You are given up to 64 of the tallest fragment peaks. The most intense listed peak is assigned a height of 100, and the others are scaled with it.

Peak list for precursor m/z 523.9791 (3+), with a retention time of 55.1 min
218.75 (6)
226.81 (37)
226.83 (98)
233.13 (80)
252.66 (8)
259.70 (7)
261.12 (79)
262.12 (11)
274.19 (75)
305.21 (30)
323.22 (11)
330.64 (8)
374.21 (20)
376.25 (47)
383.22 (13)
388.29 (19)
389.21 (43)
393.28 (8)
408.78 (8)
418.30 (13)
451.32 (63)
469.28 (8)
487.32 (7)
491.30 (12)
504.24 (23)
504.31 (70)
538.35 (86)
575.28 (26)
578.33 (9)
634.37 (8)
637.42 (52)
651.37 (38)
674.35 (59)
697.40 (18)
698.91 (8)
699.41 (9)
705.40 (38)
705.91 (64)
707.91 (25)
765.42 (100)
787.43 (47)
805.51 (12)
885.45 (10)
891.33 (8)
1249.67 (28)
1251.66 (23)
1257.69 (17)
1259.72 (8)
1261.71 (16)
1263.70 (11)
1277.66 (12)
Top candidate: [TMTpro]-AQFNPAVSK[TMTpro], 99%
Formula: C59[13C]14H118N14[15N]4O19; Explained intensity: 32%; Source protein: Uncharacterized protein (Bd2766, Q6MJK9); Protein positions: 131-139; Protein's organism: Bdellovibrio bacteriovorus; Observed mass: 1568.915 Da
Annotation:
ion	m/z
whole tag	305.21
b1	376.25
y1	451.32
b2	504.31
y2	538.35
y3	637.42
b3	651.37
b4	765.42
y5	805.51

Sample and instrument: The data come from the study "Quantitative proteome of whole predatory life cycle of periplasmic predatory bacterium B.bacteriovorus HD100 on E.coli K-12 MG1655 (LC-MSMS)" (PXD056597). Organism of origin: Bdellovibrio bacteriovorus HD100. The protein sample was treated with trypsin for digestion. Measured on Orbitrap Fusion Lumos.